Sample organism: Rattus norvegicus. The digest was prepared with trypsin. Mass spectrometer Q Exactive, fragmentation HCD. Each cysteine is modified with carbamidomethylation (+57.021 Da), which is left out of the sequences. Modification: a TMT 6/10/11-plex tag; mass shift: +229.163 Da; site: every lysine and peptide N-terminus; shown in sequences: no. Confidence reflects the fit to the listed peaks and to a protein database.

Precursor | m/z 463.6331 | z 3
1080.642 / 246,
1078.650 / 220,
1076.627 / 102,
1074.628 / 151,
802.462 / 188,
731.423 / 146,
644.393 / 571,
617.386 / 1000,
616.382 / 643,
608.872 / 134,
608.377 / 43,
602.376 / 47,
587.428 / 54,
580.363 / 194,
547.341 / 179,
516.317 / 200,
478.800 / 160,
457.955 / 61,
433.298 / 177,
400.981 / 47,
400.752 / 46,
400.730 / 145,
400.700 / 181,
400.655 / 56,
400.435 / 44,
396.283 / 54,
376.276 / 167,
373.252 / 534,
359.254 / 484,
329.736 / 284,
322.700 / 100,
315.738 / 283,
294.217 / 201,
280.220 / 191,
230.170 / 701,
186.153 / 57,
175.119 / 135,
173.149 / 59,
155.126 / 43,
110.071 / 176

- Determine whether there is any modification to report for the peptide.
  None to report.

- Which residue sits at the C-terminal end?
  The residue is lysine (K).

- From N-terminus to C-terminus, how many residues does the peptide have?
  7 residues long.

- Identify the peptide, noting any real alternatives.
  KASPNGK, probability 99%

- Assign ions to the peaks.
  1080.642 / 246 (n/a),
1078.650 / 220 (n/a),
1076.627 / 102 (n/a),
1074.628 / 151 (n/a),
802.462 / 188 (y6),
731.423 / 146 (y5),
644.393 / 571 (y4),
617.386 / 1000 (n/a),
616.382 / 643 (n/a),
608.872 / 134 (n/a),
608.377 / 43 (n/a),
602.376 / 47 (n/a),
587.428 / 54 (b1),
580.363 / 194 (n/a),
547.341 / 179 (y3),
516.317 / 200 (n/a),
478.800 / 160 (b5²⁺),
457.955 / 61 (p-NH3³⁺),
433.298 / 177 (y2),
400.981 / 47 (n/a),
400.752 / 46 (n/a),
400.730 / 145 (n/a),
400.700 / 181 (n/a),
400.655 / 56 (n/a),
400.435 / 44 (n/a),
396.283 / 54 (n/a),
376.276 / 167 (y1),
373.252 / 534 (b3²⁺),
359.254 / 484 (n/a),
329.736 / 284 (b2²⁺),
322.700 / 100 (y4²⁺),
315.738 / 283 (n/a),
294.217 / 201 (b1²⁺),
280.220 / 191 (n/a),
230.170 / 701 (whole tag),
186.153 / 57 (n/a),
175.119 / 135 (n/a),
173.149 / 59 (n/a),
155.126 / 43 (n/a),
110.071 / 176 (n/a)

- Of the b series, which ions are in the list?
  b1, b2, b3 and b5.